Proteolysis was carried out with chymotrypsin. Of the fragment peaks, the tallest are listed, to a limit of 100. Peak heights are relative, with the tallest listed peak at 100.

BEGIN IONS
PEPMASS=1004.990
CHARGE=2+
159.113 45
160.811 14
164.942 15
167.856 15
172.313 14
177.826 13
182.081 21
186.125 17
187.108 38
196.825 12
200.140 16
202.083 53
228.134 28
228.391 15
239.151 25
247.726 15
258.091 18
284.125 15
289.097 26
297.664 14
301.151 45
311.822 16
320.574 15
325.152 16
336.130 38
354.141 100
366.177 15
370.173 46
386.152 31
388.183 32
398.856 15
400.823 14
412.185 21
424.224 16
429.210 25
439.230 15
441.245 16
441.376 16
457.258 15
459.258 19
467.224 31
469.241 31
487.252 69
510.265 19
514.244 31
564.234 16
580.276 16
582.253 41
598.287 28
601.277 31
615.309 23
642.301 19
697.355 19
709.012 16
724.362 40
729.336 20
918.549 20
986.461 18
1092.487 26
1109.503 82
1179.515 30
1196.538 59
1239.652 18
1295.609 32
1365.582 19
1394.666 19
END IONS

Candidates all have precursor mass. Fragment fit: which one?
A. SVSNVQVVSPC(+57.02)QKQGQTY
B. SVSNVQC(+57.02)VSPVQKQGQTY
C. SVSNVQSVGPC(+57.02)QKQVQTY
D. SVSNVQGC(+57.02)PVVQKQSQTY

The answer is A.

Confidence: 95%
Annotation: {"a2": 159.113, "y1": 182.081, "b2": 187.108, "int. VSN": 301.151, "b4-18": 370.173, "int. PC(+57.02)Q": 386.152, "b4": 388.183, "int. SNVQ": 429.210, "int. NVQV": 441.245, "a5": 459.258, "b5-18": 469.241, "b5": 487.252, "int. PC(+57.02)QK": 514.244, "b6-17": 598.287, "b6": 615.309, "int. PC(+57.02)QKQ": 642.301, "b7-17": 697.355, "y6": 724.362, "y9-17": 1092.487, "y9": 1109.503, "y10-17": 1179.515, "y10": 1196.538, "y11": 1295.609, "y12": 1394.666}